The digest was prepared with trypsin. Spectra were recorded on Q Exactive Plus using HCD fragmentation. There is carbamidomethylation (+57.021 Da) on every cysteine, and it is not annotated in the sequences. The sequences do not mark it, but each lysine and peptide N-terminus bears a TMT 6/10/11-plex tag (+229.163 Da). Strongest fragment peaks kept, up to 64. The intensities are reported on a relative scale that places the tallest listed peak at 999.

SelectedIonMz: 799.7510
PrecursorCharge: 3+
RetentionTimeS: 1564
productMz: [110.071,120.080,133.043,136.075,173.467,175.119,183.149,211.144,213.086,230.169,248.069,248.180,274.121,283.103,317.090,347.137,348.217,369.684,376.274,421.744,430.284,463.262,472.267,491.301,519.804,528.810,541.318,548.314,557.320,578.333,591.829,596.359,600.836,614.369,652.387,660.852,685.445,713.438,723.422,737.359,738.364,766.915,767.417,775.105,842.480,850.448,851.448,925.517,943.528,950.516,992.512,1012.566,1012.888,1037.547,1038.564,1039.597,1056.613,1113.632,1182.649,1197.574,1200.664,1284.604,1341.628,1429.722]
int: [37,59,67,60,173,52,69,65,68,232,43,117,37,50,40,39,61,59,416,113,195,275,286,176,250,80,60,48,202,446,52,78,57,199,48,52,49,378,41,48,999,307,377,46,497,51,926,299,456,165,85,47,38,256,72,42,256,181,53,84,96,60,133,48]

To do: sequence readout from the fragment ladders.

Precursor at m/z 799.7510 and 3+, hence neutral mass 2396.231 Da.

y ladder as read from the C-terminus, with water plus a proton (19.018) as the base:
y1 376.274: +357.256 = K(+229.16)
y2 491.301: +115.027 = D
y3 578.333: +87.032 = S
y4 738.364: +160.031 = C(+57.02)
y5 851.448: +113.084 = L/I
y6 950.516: +99.068 = V
y7 1037.547: +87.031 = S
y8 1197.574: +160.027 = C(+57.02)
y9 1284.604: +87.030 = S
y10 1341.628: +57.024 = G
From the final y ion to the whole peptide (MH+): 1055.61 = residues not identified by this step

The b-ion series, read from the N-terminus, with a start of 1.007 (one proton):
b2 430.284: +429.277 = possibly L/I + S, or T + V, after taking off the terminal +229.16
b4 614.369: +184.085 = possibly P + S
b5 713.438: +99.069 = V
b6 842.480: +129.042 = E
b7 943.528: +101.048 = T
b8 1056.613: +113.085 = L/I
b9 1113.632: +57.019 = G
b10 1200.664: +87.032 = S

These singly charged ions give only part of the sequence: <gap 429.277><gap 184.085>VETLGSCSVLCSDK. I and L are not distinguished.

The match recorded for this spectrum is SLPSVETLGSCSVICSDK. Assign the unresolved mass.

429.277 = [TMT6plex]-SL (calculated 429.279)
184.085 = PS (calculated 184.085)
Total: 2396.233 Da calculated, 2396.231 Da from the precursor.

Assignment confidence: 0.99
Peak labels: Imm-C(cam) = 133.043 | int(LP-CO) = 183.149 | int(LP) = 211.144 | tag ion = 230.169 | int(SC) = 248.069 | int(IC) = 274.121 | int(CSV) = 347.137 | y4++ = 369.684 | y1 = 376.274 | b2 = 430.284 | y2 = 491.301 | y3 = 578.333 | b4-H2O = 596.359 | b4 = 614.369 | a5 = 685.445 | b5 = 713.438 | y4 = 738.364 | b6 = 842.480 | y5 = 851.448 | b7-H2O = 925.517 | b7 = 943.528 | y6 = 950.516 | y7 = 1037.547 | b8 = 1056.613 | b9 = 1113.632 | b10-H2O = 1182.649 | y8 = 1197.574 | b10 = 1200.664 | y9 = 1284.604 | y10 = 1341.628 | b12-H2O = 1429.722